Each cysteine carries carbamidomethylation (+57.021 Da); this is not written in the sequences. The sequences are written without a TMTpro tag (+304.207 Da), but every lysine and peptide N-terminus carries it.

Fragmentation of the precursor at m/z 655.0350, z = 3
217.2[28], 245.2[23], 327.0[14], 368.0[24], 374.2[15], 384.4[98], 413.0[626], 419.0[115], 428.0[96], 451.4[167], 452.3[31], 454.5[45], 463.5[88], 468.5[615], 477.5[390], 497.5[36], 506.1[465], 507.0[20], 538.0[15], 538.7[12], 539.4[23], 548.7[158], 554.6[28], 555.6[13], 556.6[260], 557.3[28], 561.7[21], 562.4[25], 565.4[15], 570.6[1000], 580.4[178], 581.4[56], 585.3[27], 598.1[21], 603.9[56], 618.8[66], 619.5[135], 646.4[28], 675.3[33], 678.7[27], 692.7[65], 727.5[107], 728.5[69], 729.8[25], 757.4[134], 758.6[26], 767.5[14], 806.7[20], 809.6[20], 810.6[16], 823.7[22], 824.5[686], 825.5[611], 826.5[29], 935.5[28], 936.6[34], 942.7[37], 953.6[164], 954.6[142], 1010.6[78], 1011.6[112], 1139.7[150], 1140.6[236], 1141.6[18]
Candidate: PHIDSVWPFEK
Reliability: very high
Other contenders: none
PTMs: only the fixed ones
Formula: C81[13C]14H141N17[15N]4O23
Theoretical neutral mass: 1962.0860 Da
Bond coverage: 8 of 10
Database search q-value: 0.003
Organism: Homo sapiens
Residues whose order the peaks leave open: P1-H2, I3-D4
Peak assignments: 451.4 [y1] | 580.4 [y2] | 727.5 [y3] | 824.5 [y4] | 413.0 [y4^2+] | 1010.6 [y5] | 506.1 [y5^2+] | 539.4 [b2] | 767.5 [b4] | 384.4 [b4^2+] | 428.0 [b5^2+] | 953.6 [b6] | 477.5 [b6^2+] | 1139.7 [b7] | 570.6 [b7^2+] | 618.8 [b8^2+] | 757.4 [b10^2+] | 562.4 [y2-H2O] | 419.0 [b5-H2O^2+] | 935.5 [b6-H2O] | 468.5 [b6-H2O^2+] | 452.3 [y1 13C] | 581.4 [y2 13C]

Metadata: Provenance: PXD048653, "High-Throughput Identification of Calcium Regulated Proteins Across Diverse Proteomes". Sample organism: Homo sapiens. The sample: strain: HEK293T; material: cell lysate, soluble fraction after heating; treatment: thermal gradient 42-62 °C (PISA); fraction: 2. The protease used was trypsin. Spectra were acquired by CID fragmentation; the instrument was Orbitrap Eclipse. Expect fragment mass errors of up to 0.5 m/z.